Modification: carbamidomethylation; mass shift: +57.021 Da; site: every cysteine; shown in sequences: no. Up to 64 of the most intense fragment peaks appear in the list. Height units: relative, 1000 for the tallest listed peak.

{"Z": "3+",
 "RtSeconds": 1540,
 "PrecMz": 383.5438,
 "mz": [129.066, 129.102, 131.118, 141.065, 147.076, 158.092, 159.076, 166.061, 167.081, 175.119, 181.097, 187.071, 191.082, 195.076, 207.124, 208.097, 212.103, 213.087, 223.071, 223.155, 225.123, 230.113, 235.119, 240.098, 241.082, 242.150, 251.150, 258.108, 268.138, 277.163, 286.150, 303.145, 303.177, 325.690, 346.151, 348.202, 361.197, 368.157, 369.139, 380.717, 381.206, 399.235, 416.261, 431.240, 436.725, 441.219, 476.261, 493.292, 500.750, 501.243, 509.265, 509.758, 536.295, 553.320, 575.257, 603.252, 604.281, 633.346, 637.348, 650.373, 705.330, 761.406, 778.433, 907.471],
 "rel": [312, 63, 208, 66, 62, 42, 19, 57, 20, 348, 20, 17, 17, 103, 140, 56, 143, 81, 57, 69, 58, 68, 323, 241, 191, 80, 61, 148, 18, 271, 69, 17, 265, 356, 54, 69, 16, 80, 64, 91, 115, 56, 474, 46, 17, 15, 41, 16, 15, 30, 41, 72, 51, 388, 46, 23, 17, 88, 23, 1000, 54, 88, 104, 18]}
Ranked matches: {"LQEQPHIQR": "confident"}
Chemical formula: C49H81N17O15
Precursor error: -0.2 ppm
Backbone bonds with an ion: 7 of 8
Order not shown by the fragments: L1-Q2
Identified fragments: 175.119 -> y1 | 303.177 -> y2 | 416.261 -> y3 | 553.320 -> y4 | 277.163 -> y4++ | 650.373 -> y5 | 325.690 -> y5++ | 778.433 -> y6 | 907.471 -> y7 | 242.150 -> b2 | 158.092 -> y1-NH3 | 286.150 -> y2-NH3 | 399.235 -> y3-NH3 | 536.295 -> y4-NH3 | 633.346 -> y5-NH3 | 761.406 -> y6-NH3 | 381.206 -> y6-NH3++ | 509.265 -> y8-H2O++ | 509.758 -> y8-NH3++ | 225.123 -> b2-NH3 | 207.124 -> internal PH-CO | 223.155 -> internal HI-CO | 230.113 -> internal QE-CO | 235.119 -> internal PH | 240.098 -> internal QE-H2O | 251.150 -> internal HI | 258.108 -> internal QE | 348.202 -> internal PHI | 476.261 -> internal QPHI

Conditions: The proteins were cleaved with trypsin. Run on Q Exactive.